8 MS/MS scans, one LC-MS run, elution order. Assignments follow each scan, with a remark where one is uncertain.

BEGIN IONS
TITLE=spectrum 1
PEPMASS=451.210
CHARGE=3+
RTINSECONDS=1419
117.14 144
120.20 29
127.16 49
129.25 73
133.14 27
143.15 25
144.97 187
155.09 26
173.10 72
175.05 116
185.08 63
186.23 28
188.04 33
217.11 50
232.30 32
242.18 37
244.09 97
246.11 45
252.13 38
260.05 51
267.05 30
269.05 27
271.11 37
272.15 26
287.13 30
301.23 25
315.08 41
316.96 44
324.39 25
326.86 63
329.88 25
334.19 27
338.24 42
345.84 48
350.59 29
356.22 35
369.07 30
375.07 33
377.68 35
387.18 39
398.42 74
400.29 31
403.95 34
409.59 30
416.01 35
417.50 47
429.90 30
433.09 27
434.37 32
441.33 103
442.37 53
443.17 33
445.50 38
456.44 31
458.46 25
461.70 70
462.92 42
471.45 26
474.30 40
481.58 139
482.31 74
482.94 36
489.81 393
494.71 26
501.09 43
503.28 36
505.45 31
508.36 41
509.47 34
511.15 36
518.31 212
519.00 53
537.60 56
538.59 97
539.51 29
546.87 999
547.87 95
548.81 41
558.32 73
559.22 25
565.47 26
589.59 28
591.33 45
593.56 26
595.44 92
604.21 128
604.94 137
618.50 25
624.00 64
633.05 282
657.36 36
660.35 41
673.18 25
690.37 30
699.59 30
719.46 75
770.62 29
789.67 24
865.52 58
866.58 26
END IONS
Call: SGDGGPGC[Carbamidomethyl]VSFRR (confidence 0.95)
Annotation: 117.14 -> a2, 144.97 -> b2, 175.05 -> y1, 260.05 -> b3, 441.33 -> y7++, 489.81 -> y8++, 518.31 -> y9++, 546.87 -> y10++, 595.44 -> y11-H2O++, 604.21 -> y11++, 633.05 -> y12++

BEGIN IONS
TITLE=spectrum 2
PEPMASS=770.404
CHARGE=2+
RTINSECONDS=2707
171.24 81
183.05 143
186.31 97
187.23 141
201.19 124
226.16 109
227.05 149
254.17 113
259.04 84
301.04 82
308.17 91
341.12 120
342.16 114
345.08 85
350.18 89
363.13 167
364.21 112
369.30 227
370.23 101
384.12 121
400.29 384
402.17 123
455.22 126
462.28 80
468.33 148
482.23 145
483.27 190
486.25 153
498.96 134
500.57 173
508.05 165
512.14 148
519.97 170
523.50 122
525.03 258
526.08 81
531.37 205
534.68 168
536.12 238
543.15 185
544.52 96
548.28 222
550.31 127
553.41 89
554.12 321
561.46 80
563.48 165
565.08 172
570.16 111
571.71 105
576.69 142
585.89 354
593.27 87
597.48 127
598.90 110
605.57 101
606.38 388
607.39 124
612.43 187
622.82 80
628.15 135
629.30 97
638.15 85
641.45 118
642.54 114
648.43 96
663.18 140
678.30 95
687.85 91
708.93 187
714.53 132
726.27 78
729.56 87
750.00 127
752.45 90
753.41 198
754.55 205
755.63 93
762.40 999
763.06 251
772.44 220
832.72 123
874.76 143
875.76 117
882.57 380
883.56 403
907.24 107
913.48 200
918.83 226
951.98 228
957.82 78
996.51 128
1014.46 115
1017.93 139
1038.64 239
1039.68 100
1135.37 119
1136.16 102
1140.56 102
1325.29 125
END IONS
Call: unassigned

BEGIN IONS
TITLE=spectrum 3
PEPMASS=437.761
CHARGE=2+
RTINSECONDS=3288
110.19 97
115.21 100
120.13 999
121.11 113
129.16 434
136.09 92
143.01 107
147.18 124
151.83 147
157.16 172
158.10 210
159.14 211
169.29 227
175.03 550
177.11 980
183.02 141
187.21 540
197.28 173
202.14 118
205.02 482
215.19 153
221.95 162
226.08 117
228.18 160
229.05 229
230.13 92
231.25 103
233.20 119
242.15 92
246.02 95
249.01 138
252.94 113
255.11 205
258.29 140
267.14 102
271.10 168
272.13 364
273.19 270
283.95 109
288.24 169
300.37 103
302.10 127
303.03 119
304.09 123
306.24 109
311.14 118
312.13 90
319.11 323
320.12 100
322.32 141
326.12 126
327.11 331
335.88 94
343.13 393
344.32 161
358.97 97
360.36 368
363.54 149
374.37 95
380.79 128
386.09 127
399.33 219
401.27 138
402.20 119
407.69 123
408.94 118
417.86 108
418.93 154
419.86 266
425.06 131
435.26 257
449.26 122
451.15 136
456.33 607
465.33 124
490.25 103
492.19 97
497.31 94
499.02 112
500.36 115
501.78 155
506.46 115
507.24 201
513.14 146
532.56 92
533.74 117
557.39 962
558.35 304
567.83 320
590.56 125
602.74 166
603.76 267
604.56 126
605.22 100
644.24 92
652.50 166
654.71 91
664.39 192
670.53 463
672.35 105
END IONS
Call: VTAALPFR (confidence 0.45) or anything else (confidence 0.55)
Annotation: 120.13 -> immonium F, 175.03 -> y1, 183.02 -> b2-H2O, 272.13 -> b3, 343.13 -> b4, 456.33 -> b5

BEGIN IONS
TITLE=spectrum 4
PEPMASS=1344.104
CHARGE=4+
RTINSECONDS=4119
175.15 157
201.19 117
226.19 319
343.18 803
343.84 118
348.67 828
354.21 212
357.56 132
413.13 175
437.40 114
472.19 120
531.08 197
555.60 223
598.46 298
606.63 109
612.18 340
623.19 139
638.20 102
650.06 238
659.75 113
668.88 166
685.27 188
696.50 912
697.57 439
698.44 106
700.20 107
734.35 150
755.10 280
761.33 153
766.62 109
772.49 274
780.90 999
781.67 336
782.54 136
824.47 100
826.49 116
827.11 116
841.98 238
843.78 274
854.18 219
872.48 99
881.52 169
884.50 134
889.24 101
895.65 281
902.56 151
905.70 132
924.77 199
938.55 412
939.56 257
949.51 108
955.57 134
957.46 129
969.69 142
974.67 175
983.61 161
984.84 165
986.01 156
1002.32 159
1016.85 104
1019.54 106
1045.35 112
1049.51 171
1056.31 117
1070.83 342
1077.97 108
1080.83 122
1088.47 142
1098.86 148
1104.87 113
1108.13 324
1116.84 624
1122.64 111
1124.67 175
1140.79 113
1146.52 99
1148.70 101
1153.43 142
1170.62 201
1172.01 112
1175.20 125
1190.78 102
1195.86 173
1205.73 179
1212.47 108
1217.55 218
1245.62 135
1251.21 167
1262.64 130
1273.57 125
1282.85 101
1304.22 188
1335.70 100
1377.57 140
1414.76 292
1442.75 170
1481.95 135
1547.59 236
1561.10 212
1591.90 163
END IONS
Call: no confident match

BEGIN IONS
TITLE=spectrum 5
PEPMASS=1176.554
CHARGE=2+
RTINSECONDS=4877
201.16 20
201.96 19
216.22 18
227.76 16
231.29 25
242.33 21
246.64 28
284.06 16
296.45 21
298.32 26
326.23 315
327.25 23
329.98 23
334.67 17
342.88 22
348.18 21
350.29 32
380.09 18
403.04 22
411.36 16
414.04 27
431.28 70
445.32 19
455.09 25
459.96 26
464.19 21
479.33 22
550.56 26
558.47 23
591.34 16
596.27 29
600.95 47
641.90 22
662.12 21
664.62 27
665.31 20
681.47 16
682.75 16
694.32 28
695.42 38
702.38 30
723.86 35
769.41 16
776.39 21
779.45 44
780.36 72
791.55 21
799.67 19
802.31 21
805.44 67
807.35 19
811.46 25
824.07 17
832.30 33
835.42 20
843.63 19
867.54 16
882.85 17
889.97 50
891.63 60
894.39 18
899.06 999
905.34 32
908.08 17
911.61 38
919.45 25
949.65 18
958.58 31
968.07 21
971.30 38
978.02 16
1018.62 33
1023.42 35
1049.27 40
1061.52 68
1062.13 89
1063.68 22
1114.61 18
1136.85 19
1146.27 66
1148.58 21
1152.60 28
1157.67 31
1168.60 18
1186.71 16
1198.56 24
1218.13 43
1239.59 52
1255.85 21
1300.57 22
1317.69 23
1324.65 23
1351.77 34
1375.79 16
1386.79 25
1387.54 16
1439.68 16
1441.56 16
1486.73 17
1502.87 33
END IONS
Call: TEPLDPPTDFSFTVSATDGQAR (confidence 0.40) or anything else (confidence 0.60)
Annotation: 231.29 -> b2, 431.28 -> y4, 805.44 -> y8, 899.06 -> y17++, 1152.60 -> y11, 1239.59 -> y12, 1386.79 -> y13

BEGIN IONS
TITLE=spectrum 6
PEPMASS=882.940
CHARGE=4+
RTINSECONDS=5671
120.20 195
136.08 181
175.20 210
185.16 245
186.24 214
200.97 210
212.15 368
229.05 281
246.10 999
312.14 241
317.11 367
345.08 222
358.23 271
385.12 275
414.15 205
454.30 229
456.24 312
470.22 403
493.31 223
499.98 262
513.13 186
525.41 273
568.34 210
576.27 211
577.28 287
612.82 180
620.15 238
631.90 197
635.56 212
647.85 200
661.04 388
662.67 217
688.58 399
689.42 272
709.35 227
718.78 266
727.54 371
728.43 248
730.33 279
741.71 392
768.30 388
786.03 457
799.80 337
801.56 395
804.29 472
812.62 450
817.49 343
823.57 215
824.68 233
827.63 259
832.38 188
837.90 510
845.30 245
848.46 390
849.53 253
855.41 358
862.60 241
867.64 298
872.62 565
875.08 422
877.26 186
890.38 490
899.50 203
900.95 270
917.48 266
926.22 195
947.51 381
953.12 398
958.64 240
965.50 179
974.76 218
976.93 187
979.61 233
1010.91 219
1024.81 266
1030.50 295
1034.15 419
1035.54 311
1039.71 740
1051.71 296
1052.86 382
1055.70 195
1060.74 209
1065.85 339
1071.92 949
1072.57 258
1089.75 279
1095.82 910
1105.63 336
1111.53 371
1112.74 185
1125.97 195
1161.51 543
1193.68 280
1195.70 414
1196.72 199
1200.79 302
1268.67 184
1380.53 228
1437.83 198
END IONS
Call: MNAPNESAEVLRDPLLLDNQLC[Carbamidomethyl]YALYAAAHR (confidence 0.99)
Annotation: 136.08 -> immonium Y, 175.20 -> y1, 246.10 -> b2, 312.14 -> y2, 317.11 -> b3, 414.15 -> b4, 454.30 -> y4, 525.41 -> y5, 688.58 -> y6, 801.56 -> y7, 872.62 -> y8, 890.38 -> y15++, 1035.54 -> y9, 1051.71 -> y18++, 1071.92 -> y28+++, 1111.53 -> b20++, 1195.70 -> y10, 1196.72 -> y10 13C

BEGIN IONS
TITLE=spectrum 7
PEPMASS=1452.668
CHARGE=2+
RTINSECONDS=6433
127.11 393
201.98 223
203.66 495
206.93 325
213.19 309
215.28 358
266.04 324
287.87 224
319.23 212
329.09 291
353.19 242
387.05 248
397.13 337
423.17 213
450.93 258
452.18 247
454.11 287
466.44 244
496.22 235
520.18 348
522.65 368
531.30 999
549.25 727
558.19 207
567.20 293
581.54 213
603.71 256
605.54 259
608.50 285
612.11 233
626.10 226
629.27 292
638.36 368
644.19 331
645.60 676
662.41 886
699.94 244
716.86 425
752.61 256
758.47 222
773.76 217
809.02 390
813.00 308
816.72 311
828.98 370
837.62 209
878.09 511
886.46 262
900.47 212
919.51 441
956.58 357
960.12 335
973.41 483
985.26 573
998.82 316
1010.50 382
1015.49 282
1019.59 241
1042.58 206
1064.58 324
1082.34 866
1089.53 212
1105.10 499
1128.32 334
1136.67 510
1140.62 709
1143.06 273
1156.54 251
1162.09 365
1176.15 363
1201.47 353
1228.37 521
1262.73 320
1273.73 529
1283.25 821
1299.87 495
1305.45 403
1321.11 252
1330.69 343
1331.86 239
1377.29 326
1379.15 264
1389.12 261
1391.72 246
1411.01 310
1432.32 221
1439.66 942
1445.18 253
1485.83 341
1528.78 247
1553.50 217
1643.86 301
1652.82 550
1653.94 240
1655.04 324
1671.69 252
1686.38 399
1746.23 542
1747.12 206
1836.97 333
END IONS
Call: no reliable match

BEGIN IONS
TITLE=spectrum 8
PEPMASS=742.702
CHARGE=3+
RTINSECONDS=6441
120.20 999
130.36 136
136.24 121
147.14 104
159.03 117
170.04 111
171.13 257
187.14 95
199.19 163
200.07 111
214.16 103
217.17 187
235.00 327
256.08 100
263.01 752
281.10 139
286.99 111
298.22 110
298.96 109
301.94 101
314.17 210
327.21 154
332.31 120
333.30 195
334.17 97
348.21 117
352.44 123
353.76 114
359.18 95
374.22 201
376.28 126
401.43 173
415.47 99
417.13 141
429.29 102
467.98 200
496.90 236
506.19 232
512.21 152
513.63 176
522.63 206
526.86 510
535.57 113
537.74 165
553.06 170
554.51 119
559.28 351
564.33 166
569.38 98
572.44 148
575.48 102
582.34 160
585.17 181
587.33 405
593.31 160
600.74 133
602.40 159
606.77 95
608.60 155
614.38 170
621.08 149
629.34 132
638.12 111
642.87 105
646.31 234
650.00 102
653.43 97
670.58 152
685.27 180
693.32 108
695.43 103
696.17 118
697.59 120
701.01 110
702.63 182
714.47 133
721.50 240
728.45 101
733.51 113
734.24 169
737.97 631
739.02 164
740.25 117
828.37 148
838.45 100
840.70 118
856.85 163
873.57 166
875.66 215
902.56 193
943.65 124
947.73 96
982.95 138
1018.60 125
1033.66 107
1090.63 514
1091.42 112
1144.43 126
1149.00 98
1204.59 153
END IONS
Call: FDASALFASLLGTEEHGFWK (confidence 0.60) or anything else (confidence 0.40)
Annotation: 120.20 -> immonium F, 147.14 -> y1, 159.03 -> immonium W, 235.00 -> a2, 263.01 -> b2, 333.30 -> y2, 587.33 -> b6-H2O, 602.40 -> y10++, 702.63 -> y12++, 737.97 -> y13++, 1033.66 -> y8, 1090.63 -> y9

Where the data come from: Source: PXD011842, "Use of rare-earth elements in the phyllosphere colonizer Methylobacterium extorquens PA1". Sample species: Methylorubrum extorquens PA1. Conditions of this sample: strain: PA1; material: bacterial cells. Digested with trypsin. Instrument: Orbitrap Fusion; fragmentation: HCD. The fragment scans are low resolution (about ±0.5 m/z).